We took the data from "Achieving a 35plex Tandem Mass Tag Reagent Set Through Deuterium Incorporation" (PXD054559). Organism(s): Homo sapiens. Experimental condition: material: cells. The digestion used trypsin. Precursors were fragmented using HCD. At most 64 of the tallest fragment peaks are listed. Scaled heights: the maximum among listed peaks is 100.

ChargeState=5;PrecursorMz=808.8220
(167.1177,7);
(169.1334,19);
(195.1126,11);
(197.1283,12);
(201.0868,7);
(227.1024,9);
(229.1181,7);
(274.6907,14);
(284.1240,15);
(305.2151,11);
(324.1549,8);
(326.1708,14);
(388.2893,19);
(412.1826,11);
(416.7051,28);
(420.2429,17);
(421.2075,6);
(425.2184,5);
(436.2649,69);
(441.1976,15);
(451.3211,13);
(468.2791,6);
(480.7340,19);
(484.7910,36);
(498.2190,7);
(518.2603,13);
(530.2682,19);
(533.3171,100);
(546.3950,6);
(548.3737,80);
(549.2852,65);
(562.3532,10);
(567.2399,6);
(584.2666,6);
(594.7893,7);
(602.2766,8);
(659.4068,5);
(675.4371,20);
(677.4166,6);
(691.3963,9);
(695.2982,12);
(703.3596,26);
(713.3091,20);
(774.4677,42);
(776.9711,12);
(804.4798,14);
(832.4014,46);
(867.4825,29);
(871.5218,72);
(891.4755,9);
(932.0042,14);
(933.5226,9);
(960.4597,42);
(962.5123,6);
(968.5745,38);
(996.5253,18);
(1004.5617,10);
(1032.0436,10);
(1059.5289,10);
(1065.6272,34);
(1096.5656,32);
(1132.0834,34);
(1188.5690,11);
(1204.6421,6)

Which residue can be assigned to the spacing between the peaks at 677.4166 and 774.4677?
The difference is 97.0511, which corresponds to proline (P), residue mass 97.0528.

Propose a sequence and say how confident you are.
[+304.2071]-DEPGEQVELK[+304.2071]EEAEAPVEDGSQPPPPEPK[+304.2071] (confidence 99%)

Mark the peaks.
m/z 167.1177: internal-PP-CO
m/z 169.1334: internal-PV-CO
m/z 195.1126: internal-PP
m/z 197.1283: internal-PV
m/z 201.0868: internal-EA
m/z 227.1024: internal-EP
m/z 229.1181: internal-VE
m/z 274.6907: y2++
m/z 284.1240: internal-EPG
m/z 305.2151: intact tag
m/z 324.1549: internal-PPE
m/z 326.1708: internal-PVE
m/z 412.1826: internal-PGEQ
m/z 420.2429: b1
m/z 421.2075: internal-PPPE
m/z 436.2649: y5++
m/z 441.1976: internal-PVED
m/z 451.3211: y1
m/z 484.7910: y6++
m/z 498.2190: internal-PVEDG
m/z 518.2603: internal-PPPPE
m/z 533.3171: y7++
m/z 546.3950: internal-LK[+304.2071]
m/z 548.3737: y2
m/z 549.2852: b2
m/z 562.3532: internal-K[+304.2071]E
m/z 659.4068: y3-H2O
m/z 675.4371: internal-ELK[+304.2071]
m/z 677.4166: y3
m/z 691.3963: internal-K[+304.2071]EE
m/z 703.3596: b4
m/z 774.4677: y4
m/z 804.4798: internal-ELK[+304.2071]E
m/z 832.4014: b5
m/z 867.4825: b10++
m/z 871.5218: y5
m/z 932.0042: b11++
m/z 960.4597: b6
m/z 968.5745: y6
m/z 996.5253: b12++
m/z 1032.0436: b13++
m/z 1059.5289: b7
m/z 1065.6272: y7
m/z 1096.5656: b14++
m/z 1132.0834: b15++
m/z 1188.5690: b8

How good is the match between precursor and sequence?
Calculation gives m/z 808.8219, hence an error of +0.1 ppm.